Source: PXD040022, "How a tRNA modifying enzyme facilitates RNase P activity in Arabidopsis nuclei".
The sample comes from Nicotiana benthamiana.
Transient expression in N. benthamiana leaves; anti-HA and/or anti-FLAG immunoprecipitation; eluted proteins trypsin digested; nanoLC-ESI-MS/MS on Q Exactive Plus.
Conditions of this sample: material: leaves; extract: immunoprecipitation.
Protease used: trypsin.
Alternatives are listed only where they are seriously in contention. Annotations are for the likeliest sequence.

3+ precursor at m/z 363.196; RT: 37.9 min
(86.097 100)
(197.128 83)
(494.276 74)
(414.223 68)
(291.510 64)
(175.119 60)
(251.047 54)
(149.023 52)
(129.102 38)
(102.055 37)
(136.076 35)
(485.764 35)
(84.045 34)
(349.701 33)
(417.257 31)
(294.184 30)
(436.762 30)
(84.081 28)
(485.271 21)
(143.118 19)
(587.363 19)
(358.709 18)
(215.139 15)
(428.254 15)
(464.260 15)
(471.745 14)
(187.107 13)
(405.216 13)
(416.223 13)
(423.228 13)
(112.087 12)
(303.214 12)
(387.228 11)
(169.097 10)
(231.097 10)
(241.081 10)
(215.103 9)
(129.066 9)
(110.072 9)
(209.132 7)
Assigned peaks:
84.045: imm. E-H2O
84.081: imm. K-NH3
86.097: imm. L/I
102.055: a1+
112.087: imm. R-NH3
175.119: y1+
209.132: y3++
215.139: a2+
294.184: y5++
303.214: y2+
349.701: y6-H2O++
358.709: y6++
414.223: y7-H2O++
417.257: y3+
423.228: y7++
587.363: y5+
Putative IDs:
1. ELEEGINKR (99%)
Formula: C45H78N14O17
Calculated mass: 1086.5669 Da
Cleavages seen: 6 of 8
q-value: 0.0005
Neutral mass: 1086.566 Da